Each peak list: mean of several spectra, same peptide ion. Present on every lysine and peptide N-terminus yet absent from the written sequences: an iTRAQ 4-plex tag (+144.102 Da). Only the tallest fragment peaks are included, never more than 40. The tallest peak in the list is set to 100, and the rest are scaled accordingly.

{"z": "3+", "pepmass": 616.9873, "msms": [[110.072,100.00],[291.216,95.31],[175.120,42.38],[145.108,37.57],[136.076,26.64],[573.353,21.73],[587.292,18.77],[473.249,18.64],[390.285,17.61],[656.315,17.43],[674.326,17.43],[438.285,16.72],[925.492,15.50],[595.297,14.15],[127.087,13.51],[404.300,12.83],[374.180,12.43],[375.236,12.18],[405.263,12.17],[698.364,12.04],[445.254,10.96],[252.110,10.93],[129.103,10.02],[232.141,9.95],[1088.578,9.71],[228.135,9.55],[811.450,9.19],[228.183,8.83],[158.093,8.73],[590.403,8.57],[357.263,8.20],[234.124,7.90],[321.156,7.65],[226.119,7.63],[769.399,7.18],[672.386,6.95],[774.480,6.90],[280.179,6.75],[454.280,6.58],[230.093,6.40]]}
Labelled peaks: 175.120 y1, 698.364 y5, 811.450 y6, 925.492 y7, 374.180 b2, 473.249 b3, 587.292 b4, 674.326 b5, 158.093 y1-NH3, 321.156 y2-NH3, 656.315 b5-H2O, 769.399 b6-H2O, 232.141 a1, 445.254 a3, 228.135 internal NI, 252.110 internal HN, 110.072 Imm-H, 136.076 Imm-Y, 145.108 tag ion
First choice: DNVNSIHNINFVYR (prob. 99%)
Calculated mass: 1847.9400 Da
Intensity explained: 56%
Cleavages seen: 8 of 13

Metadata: Species of origin: Plasmodium falciparum. The method of fragmentation was HCD.